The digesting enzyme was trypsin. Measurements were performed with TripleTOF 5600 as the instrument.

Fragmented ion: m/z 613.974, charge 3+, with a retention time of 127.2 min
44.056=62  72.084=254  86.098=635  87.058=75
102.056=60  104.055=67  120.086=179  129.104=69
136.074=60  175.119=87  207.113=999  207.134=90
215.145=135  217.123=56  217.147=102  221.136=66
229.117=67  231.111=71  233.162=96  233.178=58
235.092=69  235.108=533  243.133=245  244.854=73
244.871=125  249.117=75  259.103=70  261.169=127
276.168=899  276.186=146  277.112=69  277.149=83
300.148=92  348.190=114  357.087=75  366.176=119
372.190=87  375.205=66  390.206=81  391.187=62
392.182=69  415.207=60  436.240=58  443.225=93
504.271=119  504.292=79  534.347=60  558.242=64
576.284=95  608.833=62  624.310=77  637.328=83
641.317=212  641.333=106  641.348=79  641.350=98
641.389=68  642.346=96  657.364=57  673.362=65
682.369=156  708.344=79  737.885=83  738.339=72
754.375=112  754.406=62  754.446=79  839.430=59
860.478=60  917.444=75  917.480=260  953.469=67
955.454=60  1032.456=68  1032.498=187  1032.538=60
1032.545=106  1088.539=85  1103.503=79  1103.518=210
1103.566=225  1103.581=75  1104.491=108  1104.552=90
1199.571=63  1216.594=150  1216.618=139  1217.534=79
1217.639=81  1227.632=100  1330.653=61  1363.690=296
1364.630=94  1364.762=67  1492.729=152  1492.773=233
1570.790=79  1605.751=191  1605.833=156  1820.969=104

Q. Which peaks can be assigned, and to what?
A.
- immonium L/I, 86.10
- immonium E, 102.06
- immonium Y, 136.07
- y1, 175.12
- a2, 207.11
- int LD, 229.12
- b2, 235.11
- int IE, 243.13
- int EF-CO, 249.12
- int EF-H2O, 259.10
- y2, 276.17
- int EF, 277.11
- int YL, 277.15
- int LAD, 300.15
- b3, 348.19
- int HLD, 366.18
- int FIE-H2O, 372.19
- int FIE, 390.21
- y3, 391.19
- int DYL, 392.18
- y4, 504.27
- y10 2+, 608.83
- b5, 624.31
- y5, 641.33
- y11-H2O 2+, 673.36
- y11 2+, 682.37
- y12-H2O 2+, 737.89
- y12-NH3 2+, 738.34
- y6, 754.41
- y7, 917.48
- y8, 1032.50
- y9, 1103.57
- y9 13C, 1104.55
- b10, 1199.57
- y10, 1216.62
- y10 13C, 1217.64
- y11, 1363.69
- y12, 1492.73
- y13, 1605.83

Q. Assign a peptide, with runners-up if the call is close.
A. SFIEFLADYLHLDTR - 99%

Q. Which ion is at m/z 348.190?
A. That's b3 at m/z 348.190, in other words the first 3 residues (SFI), charge 1+.